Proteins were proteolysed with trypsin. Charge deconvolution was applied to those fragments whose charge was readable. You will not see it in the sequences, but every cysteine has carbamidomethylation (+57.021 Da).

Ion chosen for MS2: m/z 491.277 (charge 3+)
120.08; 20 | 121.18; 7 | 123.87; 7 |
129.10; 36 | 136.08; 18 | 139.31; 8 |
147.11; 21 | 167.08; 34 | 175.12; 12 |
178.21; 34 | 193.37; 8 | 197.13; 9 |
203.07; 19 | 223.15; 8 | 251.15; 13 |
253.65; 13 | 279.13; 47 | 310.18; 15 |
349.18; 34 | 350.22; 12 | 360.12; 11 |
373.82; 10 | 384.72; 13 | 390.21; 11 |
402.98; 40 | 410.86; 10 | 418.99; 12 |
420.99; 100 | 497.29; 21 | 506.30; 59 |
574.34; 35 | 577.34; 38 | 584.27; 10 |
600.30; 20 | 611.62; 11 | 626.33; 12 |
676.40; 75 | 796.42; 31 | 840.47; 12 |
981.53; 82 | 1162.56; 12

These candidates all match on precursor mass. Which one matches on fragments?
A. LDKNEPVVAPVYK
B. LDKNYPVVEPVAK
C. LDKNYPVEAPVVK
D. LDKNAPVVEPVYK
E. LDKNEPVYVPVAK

Option A. Tally of matched b and y ions: 9 for A, 1 for B, 1 for C, 4 for D and 5 for E.

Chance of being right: 99%
Labelled peaks: y6 at 676.40, y4 at 506.30, y5 at 577.34, y1-H2O at 129.10, b6²⁺ at 349.18, b7 at 796.42, y1 at 147.11, b5 at 600.30, imm. Y at 136.08, y2 at 310.18, y4²⁺ at 253.65, b7-NH3²⁺ at 390.21